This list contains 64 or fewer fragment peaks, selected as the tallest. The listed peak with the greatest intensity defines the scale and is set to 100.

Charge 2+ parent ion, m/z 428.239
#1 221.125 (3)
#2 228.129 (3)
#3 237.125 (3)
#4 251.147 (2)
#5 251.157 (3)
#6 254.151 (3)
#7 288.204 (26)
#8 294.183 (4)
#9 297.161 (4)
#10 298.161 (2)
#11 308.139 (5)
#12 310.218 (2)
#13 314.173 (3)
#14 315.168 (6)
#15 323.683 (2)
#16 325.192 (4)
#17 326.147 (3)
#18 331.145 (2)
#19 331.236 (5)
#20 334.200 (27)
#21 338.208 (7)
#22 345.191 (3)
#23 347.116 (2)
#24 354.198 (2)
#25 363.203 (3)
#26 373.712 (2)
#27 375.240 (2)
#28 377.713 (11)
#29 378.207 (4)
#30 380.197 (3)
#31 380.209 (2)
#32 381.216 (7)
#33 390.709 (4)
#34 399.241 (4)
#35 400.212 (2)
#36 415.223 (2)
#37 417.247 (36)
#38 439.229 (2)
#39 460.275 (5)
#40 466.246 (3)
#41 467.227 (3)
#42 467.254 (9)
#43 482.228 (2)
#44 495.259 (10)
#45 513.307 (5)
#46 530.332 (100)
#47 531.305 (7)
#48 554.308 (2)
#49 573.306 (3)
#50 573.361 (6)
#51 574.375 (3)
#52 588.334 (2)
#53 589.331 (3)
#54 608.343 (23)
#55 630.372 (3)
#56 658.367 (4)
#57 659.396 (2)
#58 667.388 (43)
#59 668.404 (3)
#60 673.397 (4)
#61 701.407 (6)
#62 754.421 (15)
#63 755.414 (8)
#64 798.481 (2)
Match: TSHLEIR
How sure: confident, 98%
PTMs: none
Calculated mass: 854.4610 Da
Share of listed intensity explained: 57%
Measured neutral mass: 854.463 Da
Peptide ends: one end was not made by the enzyme
Stretches of unproven order: I6-R7
Fragment annotation: 288.204: y2+ +IR | 417.247: y3+ +E | 530.332: y4+ +L | 667.388: y5+ +H | 334.200: y5++ | 754.421: y6+ +S | 377.713: y6++ | 326.147: b3+ +TSH | 439.229: b4+ +L | 399.241: y3-H2O+ | 513.307: y4-NH3+ | 325.192: y5-H2O++ | 308.139: b3-H2O+ | 467.227: int. SHLE

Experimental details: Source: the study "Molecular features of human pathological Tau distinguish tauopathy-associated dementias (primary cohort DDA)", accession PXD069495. Organism: Homo sapiens. Conditions of this sample: material: cerebral cortex; clinical group: chronic traumatic encephalopathy; extract: sarkosyl-insoluble fraction. Peptides were generated by digestion with trypsin. Spectrometer: timsTOF Pro.